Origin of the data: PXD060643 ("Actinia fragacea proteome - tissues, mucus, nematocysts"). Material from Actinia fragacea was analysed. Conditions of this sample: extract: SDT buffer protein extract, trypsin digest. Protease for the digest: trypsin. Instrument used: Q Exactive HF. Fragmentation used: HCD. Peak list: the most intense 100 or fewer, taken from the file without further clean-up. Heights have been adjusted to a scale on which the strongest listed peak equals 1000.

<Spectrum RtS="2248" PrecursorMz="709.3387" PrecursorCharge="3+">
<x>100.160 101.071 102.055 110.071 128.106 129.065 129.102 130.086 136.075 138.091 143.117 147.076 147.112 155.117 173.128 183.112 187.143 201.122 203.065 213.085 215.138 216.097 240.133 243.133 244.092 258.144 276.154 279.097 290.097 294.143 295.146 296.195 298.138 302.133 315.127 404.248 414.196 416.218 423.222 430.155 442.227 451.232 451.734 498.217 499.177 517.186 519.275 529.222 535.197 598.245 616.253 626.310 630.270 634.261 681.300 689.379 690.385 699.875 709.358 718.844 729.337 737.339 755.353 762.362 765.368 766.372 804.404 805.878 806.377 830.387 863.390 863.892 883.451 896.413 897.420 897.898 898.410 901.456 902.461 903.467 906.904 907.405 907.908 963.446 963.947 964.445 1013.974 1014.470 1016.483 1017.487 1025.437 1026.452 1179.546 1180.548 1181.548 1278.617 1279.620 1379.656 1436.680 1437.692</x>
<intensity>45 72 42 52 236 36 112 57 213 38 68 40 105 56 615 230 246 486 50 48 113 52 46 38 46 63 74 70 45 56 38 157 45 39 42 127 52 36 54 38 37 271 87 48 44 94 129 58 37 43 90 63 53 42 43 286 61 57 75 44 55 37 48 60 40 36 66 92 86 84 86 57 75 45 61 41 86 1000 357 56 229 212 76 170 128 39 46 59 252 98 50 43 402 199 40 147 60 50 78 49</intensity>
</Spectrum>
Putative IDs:
#1 VTLSDSSGTVYDPDGIDKEK - high, 99%
Modified residues: none | Elemental formula: C90H144N22O37 | Error: -5.6 ppm | Matched intensity: 78% | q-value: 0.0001 | Source protein: Glutamate dehydrogenase (LOC116301251, A0A6P8IH17) | Precursor neutral mass: 2124.994 Da | Stretches of unproven order: G15-I16
Interpreted peaks:
y1 147.112
y2 276.154
y3 404.248
y4 519.275
y6 689.379
y7 804.404
y8 901.456
y8^2 451.232
y9 1016.483
y10 1179.546
y11 1278.617
y12 1379.656
y13 1436.680
y13^2 718.844
y14^2 762.362
y15^2 805.878
y16^2 863.390
y17^2 906.904
y18^2 963.446
y19^2 1013.974
b2 201.122
y1-H2O 129.102
y1-NH3 130.086
y2-H2O 258.144
y8-H2O 883.451
y8-H2O^2 442.227
y17-H2O^2 897.898
b2-H2O 183.112
b3-H2O 296.195
b8-H2O 729.337
b9-H2O 830.387
a2 173.128
int. TL-CO 187.143
int. SD 203.065
int. DP 213.085
int. TL 215.138
int. YD 279.097
int. SDS 290.097
int. PDGID 498.217
int. PDGIDK 626.310
E immonium 102.055
Y immonium 136.075
y8^2 M+1 451.734
y6 M+1 690.385
y15^2 M+1 806.377
y16^2 M+1 863.892
y8 M+1 902.461
y8 M+2 903.467
y17^2 M+1 907.405
y17^2 M+2 907.908
y18^2 M+1 963.947
y18^2 M+2 964.445
y19^2 M+1 1014.470
y9 M+1 1017.487
y10 M+1 1180.548
y10 M+2 1181.548
y11 M+1 1279.620
y13 M+1 1437.692